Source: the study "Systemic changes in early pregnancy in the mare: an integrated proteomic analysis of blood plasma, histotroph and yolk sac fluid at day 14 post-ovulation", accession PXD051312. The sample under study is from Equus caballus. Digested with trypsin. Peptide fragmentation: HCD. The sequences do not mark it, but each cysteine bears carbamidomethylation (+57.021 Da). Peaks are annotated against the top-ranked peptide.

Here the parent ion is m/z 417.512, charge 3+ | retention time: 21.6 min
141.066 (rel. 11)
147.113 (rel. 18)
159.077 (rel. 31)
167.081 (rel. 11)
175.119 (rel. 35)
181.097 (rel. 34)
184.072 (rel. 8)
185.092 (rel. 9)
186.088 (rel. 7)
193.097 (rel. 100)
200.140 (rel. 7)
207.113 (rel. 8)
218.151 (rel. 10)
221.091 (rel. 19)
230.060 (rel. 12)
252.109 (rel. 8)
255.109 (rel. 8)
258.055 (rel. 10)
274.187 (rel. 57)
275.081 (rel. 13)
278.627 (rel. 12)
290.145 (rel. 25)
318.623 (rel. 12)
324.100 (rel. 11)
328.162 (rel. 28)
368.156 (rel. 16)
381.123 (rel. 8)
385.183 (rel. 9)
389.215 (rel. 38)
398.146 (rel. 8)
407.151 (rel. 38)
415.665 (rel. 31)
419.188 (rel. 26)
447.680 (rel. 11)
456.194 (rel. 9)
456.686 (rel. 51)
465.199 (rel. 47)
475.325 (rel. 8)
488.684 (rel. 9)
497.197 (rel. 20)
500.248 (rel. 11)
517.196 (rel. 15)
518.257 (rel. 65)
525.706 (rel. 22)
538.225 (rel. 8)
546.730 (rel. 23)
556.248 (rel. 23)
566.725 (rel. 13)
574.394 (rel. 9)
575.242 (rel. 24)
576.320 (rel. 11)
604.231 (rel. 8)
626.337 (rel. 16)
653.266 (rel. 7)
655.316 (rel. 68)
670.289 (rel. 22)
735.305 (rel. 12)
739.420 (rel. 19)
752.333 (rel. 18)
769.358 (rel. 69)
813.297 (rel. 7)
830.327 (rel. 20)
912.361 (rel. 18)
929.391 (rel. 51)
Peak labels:
| m/z | ion |
|---|---|
| 141.066 | b2-H2O |
| 159.077 | b2 |
| 193.097 | internal GY-CO |
| 221.091 | internal GY |
| 252.109 | internal NH |
| 274.187 | y2 |
| 275.081 | internal CN |
| 324.100 | internal YC |
| 328.162 | y5++ |
| 381.123 | internal GYC |
| 385.183 | y6++ |
| 389.215 | y3 |
| 456.194 | y7-H2O++ |
| 456.686 | y7-NH3++ |
| 465.199 | y7++ |
| 500.248 | y4-H2O |
| 518.257 | y4 |
| 546.730 | y8++ |
| 566.725 | y9-NH3++ |
| 575.242 | y9++ |
| 655.316 | y5 |
| 752.333 | y6-NH3 |
| 769.358 | y6 |
| 912.361 | y7-NH3 |
| 929.391 | y7 |
First choice: TGYCNHEDRV
Confidence in the match: 99%
Not ruled out: none in contention
Modified residues: only the fixed ones; Formula: C50H75N17O19S; Theoretical neutral mass: 1249.5146 Da; Explained intensity: 57%; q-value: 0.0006; Precursor neutral mass: 1249.514 Da; Termini: one end was not made by the enzyme